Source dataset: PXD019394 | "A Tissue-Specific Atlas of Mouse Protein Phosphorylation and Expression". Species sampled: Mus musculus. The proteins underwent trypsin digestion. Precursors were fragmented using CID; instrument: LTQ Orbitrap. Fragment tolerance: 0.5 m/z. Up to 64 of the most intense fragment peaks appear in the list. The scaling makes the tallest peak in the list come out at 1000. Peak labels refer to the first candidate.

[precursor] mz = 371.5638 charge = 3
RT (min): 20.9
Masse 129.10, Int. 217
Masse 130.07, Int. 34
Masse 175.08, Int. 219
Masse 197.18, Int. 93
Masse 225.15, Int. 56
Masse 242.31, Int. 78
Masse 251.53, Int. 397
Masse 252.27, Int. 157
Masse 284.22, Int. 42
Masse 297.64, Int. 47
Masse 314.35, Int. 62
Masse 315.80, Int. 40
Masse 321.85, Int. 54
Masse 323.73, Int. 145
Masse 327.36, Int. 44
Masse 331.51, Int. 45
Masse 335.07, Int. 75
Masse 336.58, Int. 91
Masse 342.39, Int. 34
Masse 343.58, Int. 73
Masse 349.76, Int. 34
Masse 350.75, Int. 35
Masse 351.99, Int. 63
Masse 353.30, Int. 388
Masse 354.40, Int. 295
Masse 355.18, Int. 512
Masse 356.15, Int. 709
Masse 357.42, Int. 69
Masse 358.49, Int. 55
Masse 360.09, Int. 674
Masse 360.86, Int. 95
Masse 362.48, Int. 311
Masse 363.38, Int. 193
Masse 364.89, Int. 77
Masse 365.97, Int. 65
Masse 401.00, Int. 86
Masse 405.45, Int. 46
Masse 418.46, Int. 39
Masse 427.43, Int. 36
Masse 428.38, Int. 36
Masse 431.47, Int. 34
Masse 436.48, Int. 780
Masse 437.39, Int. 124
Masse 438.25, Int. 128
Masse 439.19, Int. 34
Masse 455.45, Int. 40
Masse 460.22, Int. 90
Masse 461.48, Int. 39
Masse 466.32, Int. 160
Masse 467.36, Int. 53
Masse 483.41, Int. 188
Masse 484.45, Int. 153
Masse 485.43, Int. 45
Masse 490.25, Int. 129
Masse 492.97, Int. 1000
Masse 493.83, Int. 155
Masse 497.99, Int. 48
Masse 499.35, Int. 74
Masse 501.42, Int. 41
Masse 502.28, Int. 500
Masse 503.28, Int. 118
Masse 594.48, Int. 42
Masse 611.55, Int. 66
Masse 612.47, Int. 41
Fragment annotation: y1 175.08 | y4 502.28 | y7^2 401.00 | y8^2 436.48 | y9^2 492.97 | b5 483.41 | b6 611.55 | b7^2 355.18 | y4 M+1 503.28
Top hit: KLAGLKPTER
Reliability: very high
PTMs: none
Elemental formula: C49H89N15O14
Monoisotopic mass: 1111.6713 Da
Precursor error: -1.6 ppm
Share of listed intensity explained: 35%
Backbone bonds with an ion: 7 of 9
From protein: Vacuolar protein sorting-associated protein 18 homolog (Vps18, Q8R307)
Taxon: Mus musculus